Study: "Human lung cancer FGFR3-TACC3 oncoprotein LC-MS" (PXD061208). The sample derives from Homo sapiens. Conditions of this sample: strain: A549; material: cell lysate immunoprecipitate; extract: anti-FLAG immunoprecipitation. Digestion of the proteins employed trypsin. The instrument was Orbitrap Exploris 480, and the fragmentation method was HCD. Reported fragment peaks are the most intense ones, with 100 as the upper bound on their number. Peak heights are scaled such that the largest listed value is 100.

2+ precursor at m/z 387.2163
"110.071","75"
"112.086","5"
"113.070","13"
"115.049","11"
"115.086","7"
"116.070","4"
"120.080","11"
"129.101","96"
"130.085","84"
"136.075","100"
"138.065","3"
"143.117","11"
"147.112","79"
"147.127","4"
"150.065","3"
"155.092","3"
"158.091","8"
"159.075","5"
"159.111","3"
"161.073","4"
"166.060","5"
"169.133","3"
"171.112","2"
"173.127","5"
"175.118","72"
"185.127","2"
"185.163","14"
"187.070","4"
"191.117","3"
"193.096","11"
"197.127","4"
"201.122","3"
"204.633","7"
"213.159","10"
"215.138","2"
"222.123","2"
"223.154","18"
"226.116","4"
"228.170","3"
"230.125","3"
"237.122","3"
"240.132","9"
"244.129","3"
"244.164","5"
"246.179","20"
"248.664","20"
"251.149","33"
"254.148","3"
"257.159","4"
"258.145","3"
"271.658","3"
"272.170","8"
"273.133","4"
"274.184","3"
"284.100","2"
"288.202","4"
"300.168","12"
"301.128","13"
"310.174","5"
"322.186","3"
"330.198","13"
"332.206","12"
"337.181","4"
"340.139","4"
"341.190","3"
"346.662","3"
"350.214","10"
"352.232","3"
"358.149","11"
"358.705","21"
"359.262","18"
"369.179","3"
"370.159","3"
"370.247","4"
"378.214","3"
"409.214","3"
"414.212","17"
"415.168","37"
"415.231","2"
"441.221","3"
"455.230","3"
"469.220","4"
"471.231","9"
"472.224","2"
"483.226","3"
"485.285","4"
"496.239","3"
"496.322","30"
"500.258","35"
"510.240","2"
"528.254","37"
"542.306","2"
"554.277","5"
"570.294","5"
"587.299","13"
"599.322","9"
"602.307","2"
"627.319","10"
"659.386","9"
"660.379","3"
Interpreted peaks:
147.112	y1 +K
246.179	y2 +V
359.262	y3 +L
496.322	y4 +H
248.664	y4^2+
659.386	y5 +Y
330.198	y5^2+
358.705	y6^2+ +G
115.049	b2 +GG
415.168	b4 +YH
528.254	b5 +L
627.319	b6 +V
129.101	y1-18
130.085	y1-17
228.170	y2-18
510.240	b5-18
500.258	a5
599.322	a6
378.214	precursor-18^2+
185.163	int. LV-28
213.159	int. LV
223.154	int. HL-28
251.149	int. HL
273.133	int. YH-28
301.128	int. YH
350.214	int. HLV
358.149	int. GYH
414.212	int. YHL
471.231	int. GYHL
110.071	imm(H)
136.075	imm(Y)
Matches:
#1 GGYHLVK (confidence 0.99)
Modifications: none | Monoisotopic mass: 772.4232 Da | Share of listed intensity explained: 69% | Bonds covered: 6 of 6 | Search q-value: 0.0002